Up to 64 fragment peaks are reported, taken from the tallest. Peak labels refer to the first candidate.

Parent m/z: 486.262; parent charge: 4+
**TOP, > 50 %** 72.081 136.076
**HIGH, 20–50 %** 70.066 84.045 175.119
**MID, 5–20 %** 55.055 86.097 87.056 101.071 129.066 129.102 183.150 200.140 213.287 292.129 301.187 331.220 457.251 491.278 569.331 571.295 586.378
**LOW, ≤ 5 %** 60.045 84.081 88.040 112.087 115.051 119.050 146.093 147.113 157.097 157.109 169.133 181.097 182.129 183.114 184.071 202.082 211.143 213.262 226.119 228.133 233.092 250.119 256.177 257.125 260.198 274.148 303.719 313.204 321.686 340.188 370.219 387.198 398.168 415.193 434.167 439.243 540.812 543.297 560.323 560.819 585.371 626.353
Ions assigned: 60.045: S immonium | 70.066: P immonium | 72.081: V immonium | 84.045: E-H2O immonium | 86.097: L/I immonium | 87.056: N immonium | 88.040: D immonium | 101.071: Q immonium | 112.087: R-NH3 immonium | 115.051: internal GG | 129.102: internal VG-CO | 136.076: Y immonium | 157.097: internal VG | 157.109: y1-H2O | 175.119: y1 | 183.150: internal PI-CO | 184.071: internal SN-H2O | 200.140: internal QV-CO | 202.082: internal SN | 211.143: internal PI | 228.133: internal QV | 256.177: b2 | 292.129: internal YQ | 321.686: y5^2+ | 340.188: internal PIE | 370.219: b4 | 387.198: y3 | 439.243: b5-H2O | 457.251: b5 | 491.278: y8^2+ | 540.812: y9^2+ | 543.297: y4 | 571.295: b6
Suggested sequence: RVGGSNYQVPIEVRPDR [high, 99%]
Mods: none; Chemical formula: C83H136N28O26; Calculated monoisotopic mass: 1941.0181 Da; Intensity explained: 78%; From protein: Small ribosomal subunit protein uS7 (rpsG, A0A3F3HFN4); Residues: 79-95; Protein's organism: Fructobacillus tropaeoli

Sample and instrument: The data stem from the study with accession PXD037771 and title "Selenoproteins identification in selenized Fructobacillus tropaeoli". Organism: Fructobacillus tropaeoli. The sample was digested using trypsin. Instrument: Q Exactive HF (fragmentation by HCD).